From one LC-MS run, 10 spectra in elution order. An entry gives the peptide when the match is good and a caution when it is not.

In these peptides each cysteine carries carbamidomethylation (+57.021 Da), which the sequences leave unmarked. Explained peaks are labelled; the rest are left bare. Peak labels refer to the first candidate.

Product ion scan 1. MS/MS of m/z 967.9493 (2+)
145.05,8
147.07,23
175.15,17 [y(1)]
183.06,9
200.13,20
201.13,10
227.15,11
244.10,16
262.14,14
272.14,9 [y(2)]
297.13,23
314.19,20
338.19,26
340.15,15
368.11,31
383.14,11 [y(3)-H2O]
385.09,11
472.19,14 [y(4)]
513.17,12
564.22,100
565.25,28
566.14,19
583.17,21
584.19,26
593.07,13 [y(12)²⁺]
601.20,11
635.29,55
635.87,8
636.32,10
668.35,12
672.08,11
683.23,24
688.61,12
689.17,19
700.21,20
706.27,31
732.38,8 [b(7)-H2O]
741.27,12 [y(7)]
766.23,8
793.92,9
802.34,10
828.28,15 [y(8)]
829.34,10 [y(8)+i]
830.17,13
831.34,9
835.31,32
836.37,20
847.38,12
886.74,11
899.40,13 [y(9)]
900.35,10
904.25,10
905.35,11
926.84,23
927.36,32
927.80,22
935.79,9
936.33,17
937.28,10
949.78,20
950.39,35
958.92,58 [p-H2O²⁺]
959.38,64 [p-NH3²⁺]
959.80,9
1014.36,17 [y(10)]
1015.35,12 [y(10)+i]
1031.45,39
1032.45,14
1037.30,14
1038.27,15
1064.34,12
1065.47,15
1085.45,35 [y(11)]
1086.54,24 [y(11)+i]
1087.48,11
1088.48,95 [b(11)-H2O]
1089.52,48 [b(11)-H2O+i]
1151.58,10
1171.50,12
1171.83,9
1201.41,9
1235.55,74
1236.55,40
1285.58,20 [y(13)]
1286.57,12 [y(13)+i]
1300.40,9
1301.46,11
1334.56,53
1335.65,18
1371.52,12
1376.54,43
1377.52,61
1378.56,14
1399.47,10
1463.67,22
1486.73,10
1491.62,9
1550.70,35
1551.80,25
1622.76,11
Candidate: SAM(+15.99)EDVTVADASPATAEPR isolated at M+1, very strong, 99%

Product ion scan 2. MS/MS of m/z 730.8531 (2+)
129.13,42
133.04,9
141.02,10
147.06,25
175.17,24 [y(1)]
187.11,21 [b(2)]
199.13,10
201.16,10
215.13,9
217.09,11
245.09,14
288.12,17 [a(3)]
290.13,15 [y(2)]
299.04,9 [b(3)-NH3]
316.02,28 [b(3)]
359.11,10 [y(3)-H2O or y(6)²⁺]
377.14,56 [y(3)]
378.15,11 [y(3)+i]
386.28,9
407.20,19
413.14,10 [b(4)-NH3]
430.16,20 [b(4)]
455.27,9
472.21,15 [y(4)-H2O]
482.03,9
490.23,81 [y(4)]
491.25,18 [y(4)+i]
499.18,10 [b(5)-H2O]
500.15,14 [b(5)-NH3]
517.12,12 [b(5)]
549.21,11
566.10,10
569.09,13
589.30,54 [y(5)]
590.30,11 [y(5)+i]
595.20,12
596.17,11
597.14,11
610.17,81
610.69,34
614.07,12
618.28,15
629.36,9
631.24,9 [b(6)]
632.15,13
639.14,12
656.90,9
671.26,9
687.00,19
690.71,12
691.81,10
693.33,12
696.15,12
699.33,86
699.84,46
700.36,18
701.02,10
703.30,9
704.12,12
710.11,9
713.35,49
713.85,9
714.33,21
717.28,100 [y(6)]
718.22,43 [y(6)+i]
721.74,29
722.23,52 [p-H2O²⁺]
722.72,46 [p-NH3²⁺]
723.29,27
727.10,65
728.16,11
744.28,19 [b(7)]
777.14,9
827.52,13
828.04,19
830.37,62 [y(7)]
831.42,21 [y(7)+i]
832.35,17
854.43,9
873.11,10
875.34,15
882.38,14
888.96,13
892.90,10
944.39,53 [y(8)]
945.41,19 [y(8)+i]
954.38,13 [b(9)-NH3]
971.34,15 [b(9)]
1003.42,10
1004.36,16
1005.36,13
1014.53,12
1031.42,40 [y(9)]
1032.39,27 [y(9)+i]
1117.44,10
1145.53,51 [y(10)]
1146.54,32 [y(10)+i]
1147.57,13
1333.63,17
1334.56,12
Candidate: AN(+0.98)ENSNIQVLSDR, very strong, 98%

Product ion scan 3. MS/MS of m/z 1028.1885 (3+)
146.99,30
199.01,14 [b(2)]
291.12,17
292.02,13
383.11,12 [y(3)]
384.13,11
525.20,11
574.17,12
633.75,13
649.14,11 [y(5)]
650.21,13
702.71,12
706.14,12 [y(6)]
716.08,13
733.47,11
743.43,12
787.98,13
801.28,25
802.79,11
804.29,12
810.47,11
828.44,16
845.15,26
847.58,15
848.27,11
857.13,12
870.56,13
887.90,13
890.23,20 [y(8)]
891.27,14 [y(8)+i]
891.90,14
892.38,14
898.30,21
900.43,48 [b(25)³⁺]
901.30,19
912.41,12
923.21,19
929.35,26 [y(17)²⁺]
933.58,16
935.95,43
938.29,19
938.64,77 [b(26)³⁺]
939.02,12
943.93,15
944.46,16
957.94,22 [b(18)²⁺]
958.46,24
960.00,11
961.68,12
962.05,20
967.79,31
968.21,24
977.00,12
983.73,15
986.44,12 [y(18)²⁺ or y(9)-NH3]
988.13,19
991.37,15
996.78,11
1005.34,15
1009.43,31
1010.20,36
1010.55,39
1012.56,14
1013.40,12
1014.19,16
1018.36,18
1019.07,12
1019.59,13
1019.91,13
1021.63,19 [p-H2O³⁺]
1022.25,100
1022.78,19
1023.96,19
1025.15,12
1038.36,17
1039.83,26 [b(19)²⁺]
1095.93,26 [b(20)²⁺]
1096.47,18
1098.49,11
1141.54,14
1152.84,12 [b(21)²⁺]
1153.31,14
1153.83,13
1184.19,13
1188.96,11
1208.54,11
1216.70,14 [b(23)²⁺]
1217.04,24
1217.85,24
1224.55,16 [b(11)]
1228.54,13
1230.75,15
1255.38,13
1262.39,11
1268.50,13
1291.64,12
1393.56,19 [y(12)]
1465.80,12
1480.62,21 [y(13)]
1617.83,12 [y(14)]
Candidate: VVVLESRPTENPAAHSNLYILAGHENSY isolated at M+2, very strong, 98%

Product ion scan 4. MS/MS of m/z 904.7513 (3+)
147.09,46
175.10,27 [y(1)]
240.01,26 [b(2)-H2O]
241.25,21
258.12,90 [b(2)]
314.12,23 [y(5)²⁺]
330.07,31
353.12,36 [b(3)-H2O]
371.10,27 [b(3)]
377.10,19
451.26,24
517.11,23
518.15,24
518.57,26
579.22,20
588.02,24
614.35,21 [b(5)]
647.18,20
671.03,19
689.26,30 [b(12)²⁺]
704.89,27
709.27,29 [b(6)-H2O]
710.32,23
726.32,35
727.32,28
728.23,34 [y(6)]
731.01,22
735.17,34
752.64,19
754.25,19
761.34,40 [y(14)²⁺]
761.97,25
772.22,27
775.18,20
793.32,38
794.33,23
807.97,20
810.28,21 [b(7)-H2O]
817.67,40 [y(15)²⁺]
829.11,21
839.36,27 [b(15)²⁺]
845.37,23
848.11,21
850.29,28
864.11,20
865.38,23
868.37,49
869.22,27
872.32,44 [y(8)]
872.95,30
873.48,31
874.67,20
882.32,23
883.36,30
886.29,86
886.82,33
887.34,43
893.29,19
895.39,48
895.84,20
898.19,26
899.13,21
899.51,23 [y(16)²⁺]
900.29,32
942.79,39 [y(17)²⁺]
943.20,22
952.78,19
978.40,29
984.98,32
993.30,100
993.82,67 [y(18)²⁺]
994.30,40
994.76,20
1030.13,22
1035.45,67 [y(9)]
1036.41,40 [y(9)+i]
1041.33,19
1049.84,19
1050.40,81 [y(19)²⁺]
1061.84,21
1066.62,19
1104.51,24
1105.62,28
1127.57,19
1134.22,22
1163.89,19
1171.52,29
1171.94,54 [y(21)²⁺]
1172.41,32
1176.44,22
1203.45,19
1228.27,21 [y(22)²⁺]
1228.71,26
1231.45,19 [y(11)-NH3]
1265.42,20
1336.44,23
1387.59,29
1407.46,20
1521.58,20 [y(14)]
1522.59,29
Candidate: EQIN(+0.98)QLTSYIDASNVYGSTDHEAR, moderate, 70%; EQINQ(+0.98)LTSYIDASNVYGSTDHEAR, very weak, 25%
The peaks do not settle the modification site.

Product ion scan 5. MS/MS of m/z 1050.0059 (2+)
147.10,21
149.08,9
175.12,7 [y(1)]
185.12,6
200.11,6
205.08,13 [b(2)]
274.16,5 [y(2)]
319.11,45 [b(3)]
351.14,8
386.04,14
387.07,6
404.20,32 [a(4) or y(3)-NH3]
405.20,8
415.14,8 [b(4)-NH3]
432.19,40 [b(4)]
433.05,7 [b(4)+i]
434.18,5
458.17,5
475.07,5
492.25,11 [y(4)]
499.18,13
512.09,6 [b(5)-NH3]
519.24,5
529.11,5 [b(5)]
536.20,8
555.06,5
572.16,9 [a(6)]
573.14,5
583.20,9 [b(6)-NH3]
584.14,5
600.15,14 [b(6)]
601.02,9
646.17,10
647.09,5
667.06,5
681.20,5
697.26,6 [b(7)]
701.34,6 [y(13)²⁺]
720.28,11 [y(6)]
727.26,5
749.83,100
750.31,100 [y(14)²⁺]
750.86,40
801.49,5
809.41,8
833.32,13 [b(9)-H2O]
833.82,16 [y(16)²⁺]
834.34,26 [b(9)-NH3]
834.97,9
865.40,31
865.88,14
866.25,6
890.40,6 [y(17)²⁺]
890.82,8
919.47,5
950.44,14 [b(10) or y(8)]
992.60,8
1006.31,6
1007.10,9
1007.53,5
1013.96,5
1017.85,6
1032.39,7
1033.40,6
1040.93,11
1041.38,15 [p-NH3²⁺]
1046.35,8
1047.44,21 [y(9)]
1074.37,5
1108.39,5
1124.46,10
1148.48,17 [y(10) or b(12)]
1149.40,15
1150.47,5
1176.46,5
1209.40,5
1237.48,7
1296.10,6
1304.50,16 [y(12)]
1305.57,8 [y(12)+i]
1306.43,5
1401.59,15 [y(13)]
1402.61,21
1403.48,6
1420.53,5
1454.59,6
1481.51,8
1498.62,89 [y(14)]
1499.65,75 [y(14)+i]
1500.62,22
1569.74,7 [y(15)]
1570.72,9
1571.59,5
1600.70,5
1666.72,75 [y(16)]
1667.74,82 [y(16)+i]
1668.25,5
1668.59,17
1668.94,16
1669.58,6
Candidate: GM(+15.99)NLPAPPGVTPDDLDAFVR isolated at M+1, moderate, 75%

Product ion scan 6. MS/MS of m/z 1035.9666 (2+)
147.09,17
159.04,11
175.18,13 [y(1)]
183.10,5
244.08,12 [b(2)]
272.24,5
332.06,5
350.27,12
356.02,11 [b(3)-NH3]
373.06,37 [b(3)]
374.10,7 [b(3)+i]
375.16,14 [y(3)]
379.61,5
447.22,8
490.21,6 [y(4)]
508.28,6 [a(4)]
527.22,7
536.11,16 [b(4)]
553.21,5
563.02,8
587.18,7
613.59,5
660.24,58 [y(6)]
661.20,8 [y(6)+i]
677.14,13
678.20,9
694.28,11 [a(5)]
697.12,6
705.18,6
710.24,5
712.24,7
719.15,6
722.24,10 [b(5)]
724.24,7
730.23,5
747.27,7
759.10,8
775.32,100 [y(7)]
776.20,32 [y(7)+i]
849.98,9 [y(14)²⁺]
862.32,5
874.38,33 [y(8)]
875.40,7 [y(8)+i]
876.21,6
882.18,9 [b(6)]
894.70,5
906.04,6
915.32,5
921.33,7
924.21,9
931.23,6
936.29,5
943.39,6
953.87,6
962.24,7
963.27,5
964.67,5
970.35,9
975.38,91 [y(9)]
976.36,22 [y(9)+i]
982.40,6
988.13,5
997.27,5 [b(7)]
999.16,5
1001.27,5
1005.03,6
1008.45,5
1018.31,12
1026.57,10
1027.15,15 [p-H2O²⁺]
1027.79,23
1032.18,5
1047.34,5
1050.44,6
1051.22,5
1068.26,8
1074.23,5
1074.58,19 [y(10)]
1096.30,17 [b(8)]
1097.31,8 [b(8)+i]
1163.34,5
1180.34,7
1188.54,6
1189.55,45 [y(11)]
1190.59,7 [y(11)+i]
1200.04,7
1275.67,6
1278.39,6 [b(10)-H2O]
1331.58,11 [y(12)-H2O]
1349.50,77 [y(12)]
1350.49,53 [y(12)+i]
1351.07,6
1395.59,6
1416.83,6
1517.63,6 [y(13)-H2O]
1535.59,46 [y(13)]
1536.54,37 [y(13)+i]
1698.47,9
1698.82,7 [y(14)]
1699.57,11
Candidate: WGEYWCDVTVN(+0.98)GLDTVR, very strong, 98%

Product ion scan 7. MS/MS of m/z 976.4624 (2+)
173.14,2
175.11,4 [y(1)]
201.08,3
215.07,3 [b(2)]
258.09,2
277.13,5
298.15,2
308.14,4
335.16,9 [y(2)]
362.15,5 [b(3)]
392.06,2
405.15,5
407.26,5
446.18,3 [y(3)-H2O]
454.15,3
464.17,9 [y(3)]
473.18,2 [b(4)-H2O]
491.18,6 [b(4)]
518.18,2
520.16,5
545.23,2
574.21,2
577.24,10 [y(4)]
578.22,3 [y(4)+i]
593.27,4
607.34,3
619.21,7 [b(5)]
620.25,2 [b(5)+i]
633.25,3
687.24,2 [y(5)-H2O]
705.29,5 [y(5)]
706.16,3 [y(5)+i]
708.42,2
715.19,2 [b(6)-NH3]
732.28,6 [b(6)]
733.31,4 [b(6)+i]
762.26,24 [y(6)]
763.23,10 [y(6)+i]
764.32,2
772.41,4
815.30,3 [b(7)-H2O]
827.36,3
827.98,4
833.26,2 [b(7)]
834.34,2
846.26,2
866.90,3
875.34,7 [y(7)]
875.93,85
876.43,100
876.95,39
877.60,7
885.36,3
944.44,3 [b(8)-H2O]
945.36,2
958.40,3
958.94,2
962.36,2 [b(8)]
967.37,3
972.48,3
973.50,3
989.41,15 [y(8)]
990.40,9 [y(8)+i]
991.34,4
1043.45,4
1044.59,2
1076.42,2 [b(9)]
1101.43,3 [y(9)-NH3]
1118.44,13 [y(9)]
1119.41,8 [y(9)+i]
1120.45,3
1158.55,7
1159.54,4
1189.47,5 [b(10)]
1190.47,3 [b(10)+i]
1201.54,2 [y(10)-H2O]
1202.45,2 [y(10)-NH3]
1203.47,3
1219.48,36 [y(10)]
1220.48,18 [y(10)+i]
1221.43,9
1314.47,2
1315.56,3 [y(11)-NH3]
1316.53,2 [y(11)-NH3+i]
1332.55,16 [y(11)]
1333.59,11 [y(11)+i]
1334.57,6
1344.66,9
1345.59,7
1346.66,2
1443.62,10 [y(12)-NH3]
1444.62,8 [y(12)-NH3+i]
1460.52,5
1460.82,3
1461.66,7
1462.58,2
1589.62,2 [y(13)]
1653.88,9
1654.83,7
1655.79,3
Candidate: VDFEQLTENLGQLECR isolated at M+1, strong, 85%

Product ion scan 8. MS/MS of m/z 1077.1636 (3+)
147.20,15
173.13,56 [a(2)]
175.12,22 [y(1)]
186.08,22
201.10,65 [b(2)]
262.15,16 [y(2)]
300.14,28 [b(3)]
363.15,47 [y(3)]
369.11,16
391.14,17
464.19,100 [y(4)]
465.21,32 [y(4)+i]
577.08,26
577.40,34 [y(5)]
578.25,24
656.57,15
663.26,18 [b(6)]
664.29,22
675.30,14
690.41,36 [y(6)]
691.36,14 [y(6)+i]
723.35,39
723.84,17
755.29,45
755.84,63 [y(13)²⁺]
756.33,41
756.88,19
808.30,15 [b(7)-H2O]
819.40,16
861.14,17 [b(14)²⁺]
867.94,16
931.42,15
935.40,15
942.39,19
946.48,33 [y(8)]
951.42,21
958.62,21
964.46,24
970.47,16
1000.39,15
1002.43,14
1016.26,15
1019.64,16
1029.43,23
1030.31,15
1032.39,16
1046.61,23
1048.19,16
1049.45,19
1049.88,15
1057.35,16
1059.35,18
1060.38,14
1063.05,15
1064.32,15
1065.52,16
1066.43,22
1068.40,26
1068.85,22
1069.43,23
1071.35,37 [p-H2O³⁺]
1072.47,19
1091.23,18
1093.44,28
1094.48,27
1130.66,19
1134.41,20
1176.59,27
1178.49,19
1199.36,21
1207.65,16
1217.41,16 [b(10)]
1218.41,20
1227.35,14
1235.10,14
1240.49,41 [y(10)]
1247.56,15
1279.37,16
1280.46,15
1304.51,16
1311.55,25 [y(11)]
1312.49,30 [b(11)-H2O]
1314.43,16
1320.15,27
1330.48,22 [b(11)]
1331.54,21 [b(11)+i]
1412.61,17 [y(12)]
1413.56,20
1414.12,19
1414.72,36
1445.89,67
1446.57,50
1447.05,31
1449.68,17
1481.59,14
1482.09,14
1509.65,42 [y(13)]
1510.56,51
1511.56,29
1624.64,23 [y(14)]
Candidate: TVVSEFYDEM(+15.99)IFQDPTAMM(+31.99)QQLLTTSR, weak, 45%; TVVSEFYDEM(+15.99)IFQDPTAM(+31.99)MQQLLTTSR, weak, 40%
The peaks do not settle the modification site.

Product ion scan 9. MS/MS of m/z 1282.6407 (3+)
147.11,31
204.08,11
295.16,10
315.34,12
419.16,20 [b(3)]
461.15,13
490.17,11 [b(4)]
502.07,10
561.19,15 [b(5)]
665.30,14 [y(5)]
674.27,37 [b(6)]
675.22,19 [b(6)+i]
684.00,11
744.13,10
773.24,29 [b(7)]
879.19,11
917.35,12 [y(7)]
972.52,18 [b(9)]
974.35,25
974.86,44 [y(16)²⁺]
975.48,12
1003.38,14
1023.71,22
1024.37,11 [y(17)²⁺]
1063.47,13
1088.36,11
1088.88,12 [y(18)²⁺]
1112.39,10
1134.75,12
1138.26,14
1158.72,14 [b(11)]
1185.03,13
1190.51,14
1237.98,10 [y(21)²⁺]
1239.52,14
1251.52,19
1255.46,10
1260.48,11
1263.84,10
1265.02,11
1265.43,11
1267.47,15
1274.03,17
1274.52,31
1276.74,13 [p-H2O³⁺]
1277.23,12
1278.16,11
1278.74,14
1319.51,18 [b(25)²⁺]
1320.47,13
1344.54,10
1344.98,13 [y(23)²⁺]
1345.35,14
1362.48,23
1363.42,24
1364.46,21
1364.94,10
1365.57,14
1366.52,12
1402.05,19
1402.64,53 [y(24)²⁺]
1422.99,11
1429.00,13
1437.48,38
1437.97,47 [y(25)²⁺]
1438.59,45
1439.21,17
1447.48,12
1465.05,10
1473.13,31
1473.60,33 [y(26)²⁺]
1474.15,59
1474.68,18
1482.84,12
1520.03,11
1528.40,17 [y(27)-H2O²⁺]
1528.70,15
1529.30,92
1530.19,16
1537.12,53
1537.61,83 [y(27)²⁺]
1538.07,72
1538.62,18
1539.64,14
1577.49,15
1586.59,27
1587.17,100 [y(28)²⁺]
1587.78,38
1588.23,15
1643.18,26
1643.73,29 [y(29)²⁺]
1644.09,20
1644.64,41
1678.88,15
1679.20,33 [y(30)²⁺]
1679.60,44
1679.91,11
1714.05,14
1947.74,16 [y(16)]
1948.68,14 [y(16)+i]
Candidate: VEW(+3.99)AALVQAADTLNLAEVPKEPTEGYEHDETFLR, weak, 40%

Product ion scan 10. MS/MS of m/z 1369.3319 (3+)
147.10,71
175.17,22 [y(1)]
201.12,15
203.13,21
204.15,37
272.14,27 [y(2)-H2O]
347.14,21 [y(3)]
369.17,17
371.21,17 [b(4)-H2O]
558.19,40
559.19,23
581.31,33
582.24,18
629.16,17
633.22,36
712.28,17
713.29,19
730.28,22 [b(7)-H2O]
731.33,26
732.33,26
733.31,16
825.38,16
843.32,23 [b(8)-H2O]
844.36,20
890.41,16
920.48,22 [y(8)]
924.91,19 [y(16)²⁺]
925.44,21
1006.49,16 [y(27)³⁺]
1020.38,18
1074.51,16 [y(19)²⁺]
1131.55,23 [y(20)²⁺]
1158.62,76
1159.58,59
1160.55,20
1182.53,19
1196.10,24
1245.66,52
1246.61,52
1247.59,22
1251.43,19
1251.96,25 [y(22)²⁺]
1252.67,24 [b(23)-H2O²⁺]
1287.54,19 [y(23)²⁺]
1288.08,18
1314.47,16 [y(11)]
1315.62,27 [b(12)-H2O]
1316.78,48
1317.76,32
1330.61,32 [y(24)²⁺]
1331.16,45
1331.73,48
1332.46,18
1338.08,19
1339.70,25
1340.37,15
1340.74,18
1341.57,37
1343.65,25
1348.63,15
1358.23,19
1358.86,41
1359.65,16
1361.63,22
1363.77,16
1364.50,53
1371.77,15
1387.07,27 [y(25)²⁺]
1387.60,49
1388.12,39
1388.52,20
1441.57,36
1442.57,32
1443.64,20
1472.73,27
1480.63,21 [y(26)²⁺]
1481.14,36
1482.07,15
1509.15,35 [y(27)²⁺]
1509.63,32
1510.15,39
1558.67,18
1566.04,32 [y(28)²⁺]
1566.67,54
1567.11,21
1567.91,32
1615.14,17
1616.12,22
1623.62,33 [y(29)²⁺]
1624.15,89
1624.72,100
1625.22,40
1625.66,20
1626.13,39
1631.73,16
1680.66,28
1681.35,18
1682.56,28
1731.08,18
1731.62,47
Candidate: TSISEETIDNGWLSALQLEAVTYAAQQHETFLPN(+0.98)GDR, strong, 85%

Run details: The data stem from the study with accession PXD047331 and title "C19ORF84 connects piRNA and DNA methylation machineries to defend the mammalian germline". The sample originates from Mus musculus. HA immunoprecipitation, on-bead/in-solution tryptic digestion, StageTip cleanup; 50 cm EASY-Spray C18, 190 min gradient on Ultimate 3000 coupled to Orbitrap Fusion Lumos, HCD with ion trap MS2. Proteolysis: trypsin. Fragmentation was carried out by HCD, with Orbitrap Fusion Lumos as the instrument. Fragment tolerance: 0.5 m/z.